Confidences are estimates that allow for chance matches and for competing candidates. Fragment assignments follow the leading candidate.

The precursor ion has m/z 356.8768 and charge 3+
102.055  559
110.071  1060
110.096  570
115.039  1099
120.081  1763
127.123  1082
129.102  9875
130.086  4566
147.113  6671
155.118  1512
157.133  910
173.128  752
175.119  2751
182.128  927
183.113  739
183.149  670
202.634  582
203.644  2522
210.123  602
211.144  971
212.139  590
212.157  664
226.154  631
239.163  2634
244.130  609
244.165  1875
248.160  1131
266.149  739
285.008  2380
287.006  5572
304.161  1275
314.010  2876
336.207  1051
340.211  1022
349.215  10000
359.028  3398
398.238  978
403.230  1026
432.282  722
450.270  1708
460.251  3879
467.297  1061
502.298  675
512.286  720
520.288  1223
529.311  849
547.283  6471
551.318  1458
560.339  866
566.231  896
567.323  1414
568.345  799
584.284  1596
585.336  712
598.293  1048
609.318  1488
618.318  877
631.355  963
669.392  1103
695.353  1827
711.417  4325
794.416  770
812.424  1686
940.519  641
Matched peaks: 175.12 -> y1 +R; 304.16 -> y2 +E; 403.23 -> y3 +V; 460.25 -> y4 +G; 547.28 -> y5 +S; 618.32 -> y6 +A; 812.42 -> y8 +PP; 940.52 -> y9 +K; 129.10 -> b2++ +KK; 226.15 -> b4++ +PP; 794.42 -> y8-H2O; 244.13 -> internal SGV; 266.15 -> internal PPA; 102.06 -> immonium E
Proposed sequence: KKPPASGVER, probability 0.99
Mods: none
Molecular formula: C46H81N15O14
Error: -0.2 ppm
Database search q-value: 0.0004
Measured neutral mass: 1067.609 Da
Residues whose order the peaks leave open: none

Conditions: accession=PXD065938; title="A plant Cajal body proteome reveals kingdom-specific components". Taxon: Nicotiana benthamiana. Experimental condition: material: leaf nuclear fractions and isolated Cajal bodies; extract: fluorescence-activated sorted nuclei and particles, crosslink reversed; method: label-free, Orbitrap Exploris 480, top20 HCD; pooled peak list. The protease here was trypsin. Where isotope peaks gave a fragment's charge, it was converted to its singly charged m/z.